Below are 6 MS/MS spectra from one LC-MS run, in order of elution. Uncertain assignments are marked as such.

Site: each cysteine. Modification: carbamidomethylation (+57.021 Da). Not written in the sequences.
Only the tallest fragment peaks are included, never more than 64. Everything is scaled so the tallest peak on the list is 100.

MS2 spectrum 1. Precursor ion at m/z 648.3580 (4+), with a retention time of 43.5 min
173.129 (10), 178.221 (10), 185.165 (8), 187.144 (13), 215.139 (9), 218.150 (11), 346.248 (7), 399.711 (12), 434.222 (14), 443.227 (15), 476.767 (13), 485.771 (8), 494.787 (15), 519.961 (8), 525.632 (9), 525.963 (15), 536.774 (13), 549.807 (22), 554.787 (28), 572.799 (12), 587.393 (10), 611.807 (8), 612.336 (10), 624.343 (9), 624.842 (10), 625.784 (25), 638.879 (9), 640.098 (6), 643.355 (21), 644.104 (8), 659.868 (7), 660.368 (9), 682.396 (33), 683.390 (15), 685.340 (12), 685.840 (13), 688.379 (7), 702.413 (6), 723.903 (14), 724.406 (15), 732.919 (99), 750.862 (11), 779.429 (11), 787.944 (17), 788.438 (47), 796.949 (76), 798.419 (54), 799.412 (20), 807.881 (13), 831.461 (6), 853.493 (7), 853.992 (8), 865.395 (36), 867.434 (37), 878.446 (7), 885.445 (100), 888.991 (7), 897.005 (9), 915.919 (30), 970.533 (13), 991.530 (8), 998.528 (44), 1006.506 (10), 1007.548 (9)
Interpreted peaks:
218.150	y(2)
346.248	y(3)
587.393	y(5)
702.413	y(6)
638.879	y(11)(2+)
682.396	y(12)(2+)
732.919	y(13)(2+)
796.949	y(14)(2+)
853.493	y(15)(2+)
897.005	y(16)(2+)
660.368	y(18)(3+)
683.390	b(6)
798.419	b(7)
399.711	b(7)(2+)
885.445	b(8)
443.227	b(8)(2+)
998.528	b(9)
724.406	y(13)-NH3(2+)
787.944	y(14)-H2O(2+)
788.438	y(14)-NH3(2+)
867.434	b(8)-H2O
434.222	b(8)-H2O(2+)
554.787	b(10)-H2O(2+)
185.165	a(2)
970.533	a(9)
644.104	precursor-NH3(4+)
853.992	y(15)(2+) 13C
Best match: VLRENADSLQTSLRPHADQLKAK
Posterior probability: 0.99
Not ruled out: n/a

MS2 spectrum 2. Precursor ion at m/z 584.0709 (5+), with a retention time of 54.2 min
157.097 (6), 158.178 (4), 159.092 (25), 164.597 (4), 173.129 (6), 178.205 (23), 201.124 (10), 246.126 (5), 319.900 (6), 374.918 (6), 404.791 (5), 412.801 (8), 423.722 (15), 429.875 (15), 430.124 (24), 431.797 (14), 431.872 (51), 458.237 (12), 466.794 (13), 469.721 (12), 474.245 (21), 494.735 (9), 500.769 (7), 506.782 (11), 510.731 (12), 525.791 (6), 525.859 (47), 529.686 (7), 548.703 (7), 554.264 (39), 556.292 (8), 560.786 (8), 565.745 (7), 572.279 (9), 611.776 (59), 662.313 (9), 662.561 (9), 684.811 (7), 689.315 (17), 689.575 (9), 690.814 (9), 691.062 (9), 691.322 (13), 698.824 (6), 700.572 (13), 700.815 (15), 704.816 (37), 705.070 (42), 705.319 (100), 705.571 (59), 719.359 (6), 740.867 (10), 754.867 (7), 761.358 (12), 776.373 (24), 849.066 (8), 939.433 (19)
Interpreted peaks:
423.722	y(8)(2+)
474.245	y(9)(2+)
554.264	y(10)(2+)
611.776	y(11)(2+)
704.816	y(12)(2+)
761.358	y(13)(2+)
157.097	b(2)
754.867	b(13)(2+)
556.292	y(6)-NH3
572.279	b(10)-H2O(2+)
689.315	b(12)-H2O(2+)
159.092	immonium W
Best match: VGDTYERPKDSM(+15.99)IWDCTCIGAGRGR
Posterior probability: 0.90
Not ruled out: n/a

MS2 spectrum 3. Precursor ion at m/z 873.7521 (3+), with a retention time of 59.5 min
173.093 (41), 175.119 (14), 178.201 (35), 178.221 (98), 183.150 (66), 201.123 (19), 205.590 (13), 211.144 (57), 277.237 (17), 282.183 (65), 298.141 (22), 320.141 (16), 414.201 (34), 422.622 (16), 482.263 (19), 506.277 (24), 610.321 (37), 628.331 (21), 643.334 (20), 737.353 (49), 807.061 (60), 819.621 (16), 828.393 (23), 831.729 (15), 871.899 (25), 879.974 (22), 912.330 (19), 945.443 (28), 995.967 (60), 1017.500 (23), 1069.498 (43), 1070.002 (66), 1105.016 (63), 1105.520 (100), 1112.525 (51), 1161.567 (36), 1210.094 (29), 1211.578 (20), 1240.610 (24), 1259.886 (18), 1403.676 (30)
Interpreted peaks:
175.119	y(1)
506.277	y(4)
643.334	y(5)
1112.525	y(10)
1240.610	y(11)
1403.676	y(12)
828.393	y(14)(2+)
871.899	y(15)(2+)
945.443	y(16)(2+)
995.967	y(17)(2+)
1069.498	y(18)(2+)
1105.016	y(19)(2+)
1161.567	y(20)(2+)
1210.094	y(21)(2+)
807.061	y(21)(3+)
298.141	b(3)
482.263	b(5)
1105.520	b(20)-NH3(2+)
173.093	a(2)
183.150	PL-CO internal
211.144	PL internal
282.183	PLA internal
1070.002	y(18)(2+) 13C
Best match: AEPLAFTFSHDYKGSTSHHLMSR
Posterior probability: 0.99
Not ruled out: n/a

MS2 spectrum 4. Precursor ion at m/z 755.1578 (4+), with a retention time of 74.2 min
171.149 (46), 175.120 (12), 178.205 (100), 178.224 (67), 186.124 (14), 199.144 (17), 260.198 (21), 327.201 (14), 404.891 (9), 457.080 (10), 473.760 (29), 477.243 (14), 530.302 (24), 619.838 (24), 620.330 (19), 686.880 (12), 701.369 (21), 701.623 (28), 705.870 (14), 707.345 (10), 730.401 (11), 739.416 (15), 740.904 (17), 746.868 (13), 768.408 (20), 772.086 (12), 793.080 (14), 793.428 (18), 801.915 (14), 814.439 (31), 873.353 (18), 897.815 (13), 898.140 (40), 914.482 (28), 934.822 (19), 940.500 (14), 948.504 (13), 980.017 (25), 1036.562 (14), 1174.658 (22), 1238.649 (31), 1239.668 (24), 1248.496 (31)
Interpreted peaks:
175.120	y(1)
477.243	y(5)
768.408	y(7)
1238.649	y(11)
619.838	y(11)(2+)
740.904	y(14)(2+)
814.439	y(15)(2+)
914.482	y(17)(2+)
980.017	y(18)(2+)
1036.562	y(19)(2+)
793.080	y(22)(3+)
897.815	y(25)(3+)
940.500	y(26)(3+)
199.144	b(2)
327.201	b(3)
473.760	b(9)(2+)
530.302	b(10)(2+)
948.504	b(27)(3+)
1174.658	y(11)-CH4SO
686.880	b(13)-H2O(2+)
171.149	a(2)
186.124	GK internal
Best match: VVQGKEPAHLMSLFGGKPM(+15.99)IIYKGGTSR
Posterior probability: 0.90
Not ruled out: n/a

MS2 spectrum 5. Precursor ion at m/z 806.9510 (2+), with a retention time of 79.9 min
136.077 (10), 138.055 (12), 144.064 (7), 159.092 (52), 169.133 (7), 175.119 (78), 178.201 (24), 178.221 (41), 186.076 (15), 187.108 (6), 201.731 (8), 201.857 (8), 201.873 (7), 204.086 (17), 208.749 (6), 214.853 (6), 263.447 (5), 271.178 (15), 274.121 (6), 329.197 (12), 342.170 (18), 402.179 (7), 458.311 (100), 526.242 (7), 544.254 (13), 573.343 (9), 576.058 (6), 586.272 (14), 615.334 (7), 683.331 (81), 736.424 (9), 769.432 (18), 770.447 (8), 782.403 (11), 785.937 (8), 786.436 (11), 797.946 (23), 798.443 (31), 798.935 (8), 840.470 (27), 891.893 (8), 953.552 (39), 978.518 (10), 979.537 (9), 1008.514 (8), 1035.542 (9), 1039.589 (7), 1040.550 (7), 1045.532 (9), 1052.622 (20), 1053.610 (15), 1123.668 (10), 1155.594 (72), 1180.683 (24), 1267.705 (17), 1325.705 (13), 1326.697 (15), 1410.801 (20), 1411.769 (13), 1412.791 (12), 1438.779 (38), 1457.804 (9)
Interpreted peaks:
175.119	y(1)
458.311	y(4)
573.343	y(5)
544.254	b(6)
1040.550	b(11)
1155.594	b(12)
1325.705	b(14)
1438.779	b(15)
271.178	y(2)-NH3
769.432	y(7)-NH3
840.470	y(8)-NH3
953.552	y(9)-NH3
1052.622	y(10)-NH3
1123.668	y(11)-NH3
1180.683	y(12)-NH3
1267.705	y(13)-NH3
526.242	b(6)-H2O
797.946	precursor-H2O(2+)
798.443	precursor-NH3(2+)
274.121	WS internal
402.179	AWSG internal
159.092	immonium W
1326.697	b(14) 13C
Best match: AAWSGAVLAGRDAVLR
Posterior probability: 0.90
Not ruled out: n/a

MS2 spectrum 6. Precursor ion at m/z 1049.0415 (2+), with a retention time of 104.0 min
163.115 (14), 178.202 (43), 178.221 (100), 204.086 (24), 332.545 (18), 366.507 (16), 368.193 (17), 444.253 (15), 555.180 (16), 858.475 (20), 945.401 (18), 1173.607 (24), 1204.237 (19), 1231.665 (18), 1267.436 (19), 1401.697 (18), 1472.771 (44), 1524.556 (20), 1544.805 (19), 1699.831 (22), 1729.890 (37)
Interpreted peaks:
858.475	y(7)
1472.771	y(13)
1729.890	y(15)
368.193	b(5)
Best match: GPGGVWAAEVISDARENIQK
Posterior probability: 0.60
Not ruled out: n/a

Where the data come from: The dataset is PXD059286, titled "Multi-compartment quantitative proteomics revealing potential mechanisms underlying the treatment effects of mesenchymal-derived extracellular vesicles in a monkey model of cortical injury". Source species: Macaca mulatta. High Select depletion of abundant plasma proteins, detergent-cocktail extraction, precipitation and on-pellet trypsin digestion (SEPOD); nano-LC on 65 cm CSH C18 column, 180 min gradient, Orbitrap Fusion Lumos DDA, 240k MS1, HCD MS2 in Orbitrap. Sample details: material: depleted plasma; health: cortical injury of primary motor cortex; time: 14 days after injury (before second infusion). Cleavage enzyme: trypsin. Instrument used: Orbitrap Fusion Lumos. Fragmentation used: HCD.